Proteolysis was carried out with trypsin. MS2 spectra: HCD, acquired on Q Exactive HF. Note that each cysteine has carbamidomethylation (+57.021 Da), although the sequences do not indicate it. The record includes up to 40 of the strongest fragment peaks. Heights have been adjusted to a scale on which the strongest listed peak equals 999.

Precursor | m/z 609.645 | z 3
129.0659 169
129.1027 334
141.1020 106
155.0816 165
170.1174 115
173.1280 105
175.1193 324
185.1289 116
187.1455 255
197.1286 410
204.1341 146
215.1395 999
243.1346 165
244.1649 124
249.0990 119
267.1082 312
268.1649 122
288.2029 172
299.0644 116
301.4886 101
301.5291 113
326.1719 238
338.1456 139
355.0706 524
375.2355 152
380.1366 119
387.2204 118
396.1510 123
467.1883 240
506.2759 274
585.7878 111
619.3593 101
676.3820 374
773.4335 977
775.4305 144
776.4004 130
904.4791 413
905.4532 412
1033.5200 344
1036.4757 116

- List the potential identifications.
  EITLAEHEMPGLMSIR
Estimated confidence: 0.98
Next best: none

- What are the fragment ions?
  175.1193 -> y1; 288.2029 -> y2; 375.2355 -> y3; 506.2759 -> y4; 619.3593 -> y5; 676.3820 -> y6; 773.4335 -> y7; 387.2204 -> y7²⁺; 904.4791 -> y8; 1033.5200 -> y9; 585.7878 -> y10²⁺; 243.1346 -> b2; 326.1719 -> b3-H2O; 776.4004 -> b7-H2O; 1036.4757 -> b9-H2O; 215.1395 -> a2; 155.0816 -> int PG; 185.1289 -> int LA; 249.0990 -> int EH-H2O; 267.1082 -> int EH; 268.1649 -> int PGL; 338.1456 -> int AEH; 396.1510 -> int EHE; 467.1883 -> int AEHE